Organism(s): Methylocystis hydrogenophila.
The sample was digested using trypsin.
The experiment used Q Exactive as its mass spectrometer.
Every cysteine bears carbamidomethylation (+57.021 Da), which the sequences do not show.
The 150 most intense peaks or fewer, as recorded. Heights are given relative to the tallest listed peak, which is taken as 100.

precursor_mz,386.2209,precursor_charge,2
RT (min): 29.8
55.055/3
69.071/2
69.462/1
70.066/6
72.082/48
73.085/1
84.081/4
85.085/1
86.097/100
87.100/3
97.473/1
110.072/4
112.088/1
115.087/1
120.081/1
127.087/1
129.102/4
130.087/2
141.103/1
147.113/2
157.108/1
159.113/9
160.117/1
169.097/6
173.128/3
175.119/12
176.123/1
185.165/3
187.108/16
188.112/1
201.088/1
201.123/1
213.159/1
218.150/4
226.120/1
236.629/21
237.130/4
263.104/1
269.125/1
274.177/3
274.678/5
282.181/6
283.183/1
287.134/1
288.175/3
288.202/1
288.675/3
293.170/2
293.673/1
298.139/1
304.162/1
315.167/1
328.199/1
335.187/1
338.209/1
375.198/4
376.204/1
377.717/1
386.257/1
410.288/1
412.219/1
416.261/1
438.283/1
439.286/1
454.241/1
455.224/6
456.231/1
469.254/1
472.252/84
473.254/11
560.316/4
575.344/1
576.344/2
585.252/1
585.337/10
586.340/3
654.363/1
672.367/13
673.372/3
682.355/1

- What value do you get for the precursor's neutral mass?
  Evaluating 2 × (m/z − 1.00728) gives 770.427 Da.

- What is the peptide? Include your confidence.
  VSIPAER
P(correct): 99%

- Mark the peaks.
  y1+ (175.12); y2+ (304.16); y3+ (375.20); y4+ (472.25); y4++ (236.63); y5+ (585.34); y5++ (293.17); y6+ (672.37); b2+ (187.11); y1-H2O+ (157.11); y2-NH3+ (287.13); y4-H2O+ (454.24); y4-NH3+ (455.22); y6-H2O+ (654.36); b2-H2O+ (169.10); b3-H2O+ (282.18); a2+ (159.11); int SI-CO (173.13); int AE (201.09); int SI (201.12); int PAE (298.14); imm. P (70.07); imm. V (72.08); imm. L/I (86.10); imm. R-NH3 (112.09); imm. V isotope (73.09); imm. L/I isotope (87.10); a2+ isotope (160.12); y1+ isotope (176.12); b2+ isotope (188.11); y4++ isotope (237.13); b3-H2O+ isotope (283.18); y5++ isotope (293.67); y3+ isotope (376.20); y4-NH3+ isotope (456.23); y4+ isotope (473.25); y5+ isotope (586.34); y6+ isotope (673.37)

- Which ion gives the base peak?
  m/z 86.097 is assigned as imm. L/I, that is, the immonium ion of leucine or isoleucine.

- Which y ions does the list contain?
  y1, y2, y3, y4, y5 and y6.

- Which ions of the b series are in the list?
  b2.